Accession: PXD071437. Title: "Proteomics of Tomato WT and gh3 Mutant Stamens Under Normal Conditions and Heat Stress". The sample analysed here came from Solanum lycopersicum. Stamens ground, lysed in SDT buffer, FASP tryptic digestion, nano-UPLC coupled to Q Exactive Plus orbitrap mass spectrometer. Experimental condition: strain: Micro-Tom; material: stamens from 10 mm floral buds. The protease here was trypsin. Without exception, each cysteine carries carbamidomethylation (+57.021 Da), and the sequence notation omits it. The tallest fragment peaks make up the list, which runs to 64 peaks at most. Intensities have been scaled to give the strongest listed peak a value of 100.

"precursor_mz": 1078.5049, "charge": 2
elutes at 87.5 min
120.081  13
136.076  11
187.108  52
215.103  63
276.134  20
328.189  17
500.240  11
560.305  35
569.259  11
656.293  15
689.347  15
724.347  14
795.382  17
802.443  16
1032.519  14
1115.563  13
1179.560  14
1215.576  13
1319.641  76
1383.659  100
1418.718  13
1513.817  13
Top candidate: DVLDGSSVGFM(ox)ETLENDLAK
Match confidence: 90%
Modified residues: oxidation on M11
Chemical formula: C91H146N22O36S
Calculated monoisotopic mass: 2154.9991 Da
Precursor error: -1.8 ppm
Intensity explained: 71%
Taxon: Solanum lycopersicum
Stretches of unproven order: D1-V2, D4-G5, S6-V8, G9-F10, E12-T13, N16-K20
Identified fragments: 120.081 = immonium F | 187.108 = a2 | 215.103 = b2 | 328.189 = b3 | 500.240 = b5 | 560.305 = y5 | 569.259 = b6-H2O | 656.293 = b7-H2O | 689.347 = y6 | 802.443 = y7 | 1032.519 = y9 | 1115.563 = y10-CH4SO | 1179.560 = y10 | 1383.659 = y12 | 1418.718 = y13-CH4SO